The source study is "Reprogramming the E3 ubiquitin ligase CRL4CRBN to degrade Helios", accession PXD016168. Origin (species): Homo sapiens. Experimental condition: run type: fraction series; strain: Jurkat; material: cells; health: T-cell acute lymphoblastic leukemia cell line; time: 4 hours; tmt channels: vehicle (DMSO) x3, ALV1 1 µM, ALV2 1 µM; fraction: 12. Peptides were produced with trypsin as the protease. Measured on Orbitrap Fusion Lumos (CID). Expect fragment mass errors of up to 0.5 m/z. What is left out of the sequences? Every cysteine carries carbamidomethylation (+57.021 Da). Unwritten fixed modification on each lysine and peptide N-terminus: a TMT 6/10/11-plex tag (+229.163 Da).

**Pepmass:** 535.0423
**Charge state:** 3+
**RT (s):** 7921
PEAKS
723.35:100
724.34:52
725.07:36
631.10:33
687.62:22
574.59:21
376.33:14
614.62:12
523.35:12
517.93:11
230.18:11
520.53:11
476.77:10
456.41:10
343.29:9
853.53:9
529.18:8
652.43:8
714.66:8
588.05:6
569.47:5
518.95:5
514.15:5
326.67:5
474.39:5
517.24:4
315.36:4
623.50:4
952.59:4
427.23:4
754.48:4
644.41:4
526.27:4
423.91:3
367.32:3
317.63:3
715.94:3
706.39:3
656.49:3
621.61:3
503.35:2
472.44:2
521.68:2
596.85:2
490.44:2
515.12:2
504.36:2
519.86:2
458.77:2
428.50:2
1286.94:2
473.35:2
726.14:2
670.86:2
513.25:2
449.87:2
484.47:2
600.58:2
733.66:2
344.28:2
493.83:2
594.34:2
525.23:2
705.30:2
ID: LILSTLKK
ID confidence: 65%
Alternatives: LIISTLKK 35%
Precursor neutral mass: 1602.105 Da
Matched peaks, assuming the first: 315.36 = a1; 343.29 = b1; 367.32 = y2++; 376.33 = y1; 423.91 = y3++; 456.41 = b2; 474.39 = y4++; 517.93 = y5++; 529.18 = precursor-H2O+++; 569.47 = b3; 574.59 = y6++; 614.62 = b7++; 631.10 = y7++; 656.49 = b4